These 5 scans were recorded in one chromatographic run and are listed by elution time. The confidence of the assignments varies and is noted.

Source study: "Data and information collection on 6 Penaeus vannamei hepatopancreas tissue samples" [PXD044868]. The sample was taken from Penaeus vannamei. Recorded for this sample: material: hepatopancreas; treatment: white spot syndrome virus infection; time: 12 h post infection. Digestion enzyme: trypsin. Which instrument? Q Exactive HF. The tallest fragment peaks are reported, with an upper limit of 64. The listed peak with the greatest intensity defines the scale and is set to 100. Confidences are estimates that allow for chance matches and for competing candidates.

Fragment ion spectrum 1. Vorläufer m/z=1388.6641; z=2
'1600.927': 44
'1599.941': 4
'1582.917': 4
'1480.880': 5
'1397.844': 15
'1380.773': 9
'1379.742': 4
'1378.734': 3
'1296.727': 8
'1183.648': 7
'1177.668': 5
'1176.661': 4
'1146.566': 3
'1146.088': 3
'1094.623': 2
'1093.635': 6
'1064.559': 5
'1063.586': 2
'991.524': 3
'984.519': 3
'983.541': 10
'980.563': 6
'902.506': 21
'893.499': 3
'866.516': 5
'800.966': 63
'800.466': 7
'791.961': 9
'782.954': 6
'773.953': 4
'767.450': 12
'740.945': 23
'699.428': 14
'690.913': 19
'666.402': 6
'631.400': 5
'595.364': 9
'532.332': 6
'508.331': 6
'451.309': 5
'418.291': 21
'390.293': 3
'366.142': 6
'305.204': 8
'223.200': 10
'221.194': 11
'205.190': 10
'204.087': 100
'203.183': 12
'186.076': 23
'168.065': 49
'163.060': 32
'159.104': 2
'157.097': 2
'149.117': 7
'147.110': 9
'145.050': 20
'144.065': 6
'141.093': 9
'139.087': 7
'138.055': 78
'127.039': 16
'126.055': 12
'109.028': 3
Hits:
#1 [+304.2054]-IN[+1378.4757]VTASGK[+304.2054]: highly likely, 90%
PTMs: an iTRAQ 8-plex tag on the N-terminus, an N-glycan of composition HexNAc2Hex6 on N2 and an iTRAQ 8-plex tag on K8
Theoretical neutral mass: 2775.3256 Da
Order not fixed by the main ion series: G7-K8
Peak annotations: 138.055 -> HexNAc fragment oxonium, 144.065 -> HexNAc fragment oxonium, 168.065 -> HexNAc-2H2O oxonium, 186.076 -> HexNAc-H2O oxonium, 204.087 -> HexNAc oxonium, 418.291 -> b1, 508.331 -> y2, 532.332 -> b2, 595.364 -> y3, 631.400 -> b3, 666.402 -> y4, 699.428 -> Y0++, 767.450 -> y5, 800.966 -> Y1++, 866.516 -> y6, 902.506 -> Y2++, 980.563 -> y7, 1064.559 -> Y4++, 1397.844 -> Y0, 1600.927 -> Y1

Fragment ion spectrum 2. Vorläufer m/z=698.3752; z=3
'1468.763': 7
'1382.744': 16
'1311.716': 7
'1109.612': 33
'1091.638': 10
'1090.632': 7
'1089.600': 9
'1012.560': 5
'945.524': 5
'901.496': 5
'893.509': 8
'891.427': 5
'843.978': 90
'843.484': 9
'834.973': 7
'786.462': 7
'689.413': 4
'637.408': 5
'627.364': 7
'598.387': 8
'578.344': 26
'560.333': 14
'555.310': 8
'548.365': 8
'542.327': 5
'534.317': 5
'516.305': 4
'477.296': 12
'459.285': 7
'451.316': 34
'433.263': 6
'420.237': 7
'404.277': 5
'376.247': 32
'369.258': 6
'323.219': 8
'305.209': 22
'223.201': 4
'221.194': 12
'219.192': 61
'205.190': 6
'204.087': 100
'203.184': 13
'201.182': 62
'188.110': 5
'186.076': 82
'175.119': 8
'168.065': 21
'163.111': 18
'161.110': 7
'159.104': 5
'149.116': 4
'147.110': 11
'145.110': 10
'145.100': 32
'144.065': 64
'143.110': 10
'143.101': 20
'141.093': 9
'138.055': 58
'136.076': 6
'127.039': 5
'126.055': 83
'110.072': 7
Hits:
#1 [+304.2054]-ATTPPESTFK[+304.2054] plus O-linked sugar of composition HexNAc2 (+406.159 Da), site not determined: highly likely, 90%
Peak annotations: 138.055 -> HexNAc fragment oxonium, 144.065 -> HexNAc fragment oxonium, 168.065 -> HexNAc-2H2O oxonium, 186.076 -> HexNAc-H2O oxonium, 204.087 -> HexNAc oxonium, 376.247 -> b1, 451.316 -> y1, 459.285 -> b2-H2O, 477.296 -> b2, 555.310 -> y7++, 560.333 -> b3-H2O, 578.344 -> b3, 598.387 -> y2, 786.462 -> y4, 843.978 -> Y0++, 901.496 -> b6, 945.524 -> Y1++, 1012.560 -> y6, 1109.612 -> y7, 1311.716 -> y9

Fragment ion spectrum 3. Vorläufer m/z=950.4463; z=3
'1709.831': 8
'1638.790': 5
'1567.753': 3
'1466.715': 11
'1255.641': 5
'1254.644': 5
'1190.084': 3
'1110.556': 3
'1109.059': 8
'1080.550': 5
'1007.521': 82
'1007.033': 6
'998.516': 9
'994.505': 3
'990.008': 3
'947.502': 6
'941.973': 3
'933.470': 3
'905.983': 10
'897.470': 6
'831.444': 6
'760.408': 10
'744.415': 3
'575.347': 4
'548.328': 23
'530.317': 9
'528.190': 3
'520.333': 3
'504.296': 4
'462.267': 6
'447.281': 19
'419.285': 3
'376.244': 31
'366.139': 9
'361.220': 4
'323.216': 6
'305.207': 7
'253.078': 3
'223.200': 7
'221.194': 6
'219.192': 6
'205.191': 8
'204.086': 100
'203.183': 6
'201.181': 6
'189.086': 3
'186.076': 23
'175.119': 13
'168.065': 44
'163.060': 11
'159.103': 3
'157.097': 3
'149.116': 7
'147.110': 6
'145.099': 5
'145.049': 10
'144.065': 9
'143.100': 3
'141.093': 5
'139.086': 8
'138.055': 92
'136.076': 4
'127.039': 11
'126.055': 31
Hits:
#1 [+304.2054]-AATPDAYQN[+1038.3751]LTSVR: highly likely, 90%
PTMs: an iTRAQ 8-plex tag on the N-terminus and an N-glycan of composition HexNAc2Hex3Fuc1 on N9
Theoretical neutral mass: 2848.3279 Da
Order not fixed by the main ion series: P4-D5, Q8-N9, S12-V13
Peak annotations: 136.076 -> Imm-Y, 138.055 -> HexNAc fragment oxonium, 144.065 -> HexNAc fragment oxonium, 168.065 -> HexNAc-2H2O oxonium, 175.119 -> y1, 186.076 -> HexNAc-H2O oxonium, 189.086 -> internal TS, 204.086 -> HexNAc oxonium, 305.207 -> whole tag, 361.220 -> y3, 366.139 -> HexHexNAc oxonium, 376.244 -> b1, 419.285 -> a2, 447.281 -> b2, 462.267 -> y4, 520.333 -> a3, 528.190 -> Hex2HexNAc oxonium, 530.317 -> b3-H2O, 548.328 -> b3, 575.347 -> y5, 760.408 -> b5, 831.444 -> b6, 905.983 -> Y0++, 994.505 -> b7, 1007.521 -> Y1++, 1080.550 -> Y1+Fuc++, 1109.059 -> Y2++, 1190.084 -> Y3++

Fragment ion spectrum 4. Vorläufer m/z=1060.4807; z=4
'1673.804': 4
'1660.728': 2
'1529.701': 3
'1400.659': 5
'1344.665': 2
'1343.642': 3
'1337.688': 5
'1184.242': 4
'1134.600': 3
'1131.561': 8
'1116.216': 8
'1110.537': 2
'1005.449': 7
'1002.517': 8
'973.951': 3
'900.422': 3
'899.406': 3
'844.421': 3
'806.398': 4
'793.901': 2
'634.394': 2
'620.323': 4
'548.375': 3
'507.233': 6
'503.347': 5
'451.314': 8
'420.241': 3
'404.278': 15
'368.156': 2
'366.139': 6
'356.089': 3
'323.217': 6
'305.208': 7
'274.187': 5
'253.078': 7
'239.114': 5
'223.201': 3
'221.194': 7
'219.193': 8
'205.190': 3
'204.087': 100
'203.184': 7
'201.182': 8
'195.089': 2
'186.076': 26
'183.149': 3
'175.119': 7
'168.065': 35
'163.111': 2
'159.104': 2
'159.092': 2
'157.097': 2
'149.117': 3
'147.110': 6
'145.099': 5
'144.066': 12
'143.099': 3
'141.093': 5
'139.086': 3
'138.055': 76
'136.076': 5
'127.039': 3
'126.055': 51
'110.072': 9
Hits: unidentified

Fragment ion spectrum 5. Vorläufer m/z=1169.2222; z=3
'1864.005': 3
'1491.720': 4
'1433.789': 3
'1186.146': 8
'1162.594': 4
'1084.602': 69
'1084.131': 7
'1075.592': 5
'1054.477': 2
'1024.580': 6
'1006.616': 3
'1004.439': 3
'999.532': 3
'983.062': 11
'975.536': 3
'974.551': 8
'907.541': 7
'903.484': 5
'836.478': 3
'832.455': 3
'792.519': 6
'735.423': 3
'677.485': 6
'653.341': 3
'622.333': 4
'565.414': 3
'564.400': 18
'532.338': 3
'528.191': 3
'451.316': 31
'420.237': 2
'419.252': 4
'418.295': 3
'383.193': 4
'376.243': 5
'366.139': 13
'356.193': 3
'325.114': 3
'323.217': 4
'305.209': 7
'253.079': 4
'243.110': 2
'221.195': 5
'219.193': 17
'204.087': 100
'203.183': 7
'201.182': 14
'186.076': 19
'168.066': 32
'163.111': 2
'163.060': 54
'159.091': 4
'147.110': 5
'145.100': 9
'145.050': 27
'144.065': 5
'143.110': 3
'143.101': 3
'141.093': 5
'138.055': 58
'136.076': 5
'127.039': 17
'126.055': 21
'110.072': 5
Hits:
#1 [+304.2054]-N[+1540.5285]LTYYVDDIIK[+304.2054]: highly likely, 90%
PTMs: an iTRAQ 8-plex tag on the N-terminus, an N-glycan of composition HexNAc2Hex7 on N1 and an iTRAQ 8-plex tag on K11
Theoretical neutral mass: 3504.6365 Da
Order not fixed by the main ion series: T3-Y5
Peak annotations: 136.076 -> Imm-Y, 138.055 -> HexNAc fragment oxonium, 144.065 -> HexNAc fragment oxonium, 168.066 -> HexNAc-2H2O oxonium, 186.076 -> HexNAc-H2O oxonium, 204.087 -> HexNAc oxonium, 366.139 -> HexHexNAc oxonium, 419.252 -> b1, 451.316 -> y1, 528.191 -> Hex2HexNAc oxonium, 532.338 -> b2, 564.400 -> y2, 677.485 -> y3, 792.519 -> y4, 907.541 -> y5, 983.062 -> Y0++, 1006.616 -> y6, 1084.602 -> Y1++, 1186.146 -> Y2++, 1433.789 -> y9